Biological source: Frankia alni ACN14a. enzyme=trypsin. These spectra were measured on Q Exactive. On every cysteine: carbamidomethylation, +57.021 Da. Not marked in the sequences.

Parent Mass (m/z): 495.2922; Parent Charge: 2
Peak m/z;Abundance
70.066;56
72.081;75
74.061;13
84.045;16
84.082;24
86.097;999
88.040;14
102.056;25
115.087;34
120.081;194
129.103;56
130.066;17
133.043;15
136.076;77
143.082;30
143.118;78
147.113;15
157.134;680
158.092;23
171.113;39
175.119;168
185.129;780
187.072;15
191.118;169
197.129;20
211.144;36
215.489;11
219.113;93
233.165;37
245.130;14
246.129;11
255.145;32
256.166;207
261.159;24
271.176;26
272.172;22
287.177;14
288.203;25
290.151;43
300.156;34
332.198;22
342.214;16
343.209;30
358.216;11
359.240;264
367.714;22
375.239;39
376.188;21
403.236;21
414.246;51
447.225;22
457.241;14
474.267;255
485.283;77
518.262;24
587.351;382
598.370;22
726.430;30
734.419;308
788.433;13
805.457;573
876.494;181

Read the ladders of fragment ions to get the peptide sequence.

For the precursor at m/z 495.2922 in charge state 2+, the neutral mass is 988.570 Da.

y-ion series, C-terminus onward, starting at 19.018 (water plus a proton):
y1 175.119: +156.101 = R
y2 288.203: +113.084 = L/I
y3 359.240: +71.037 = A
y4 474.267: +115.027 = D
y5 587.351: +113.084 = L/I
y6 734.419: +147.068 = F
y7 805.457: +71.038 = A
y8 876.494: +71.037 = A
From the last y ion to the whole peptide (MH+): 113.08 = L/I

b series | from N-terminus | start H+ (1.007):
b2 185.129: +184.122 = perhaps A + L/I (order unknown)
b3 256.166: +71.037 = A
b4 403.236: +147.070 = F

Match: LAAFLDAIR, calculated mass 988.571 Da. The mass differences alone cannot distinguish L from I.

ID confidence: 99%
Fragment matches: 86.097 -> imm. L/I; 88.040 -> imm. D; 115.087 -> int AA-CO; 120.081 -> imm. F; 143.082 -> int AA; 157.134 -> a2; 158.092 -> y1-NH3; 175.119 -> y1; 185.129 -> b2; 187.072 -> int DA; 191.118 -> int AF-CO; 219.113 -> int AF; 233.165 -> int FL-CO; 256.166 -> b3; 261.159 -> int FL; 271.176 -> y2-NH3; 288.203 -> y2; 290.151 -> int AAF; 300.156 -> int LDA; 332.198 -> int AFL; 342.214 -> y3-NH3; 359.240 -> y3; 367.714 -> y6^2+; 375.239 -> a4; 376.188 -> int FLD; 403.236 -> b4; 447.225 -> int AFLD; 457.241 -> y4-NH3; 474.267 -> y4; 587.351 -> y5; 734.419 -> y6; 788.433 -> y7-NH3; 805.457 -> y7; 876.494 -> y8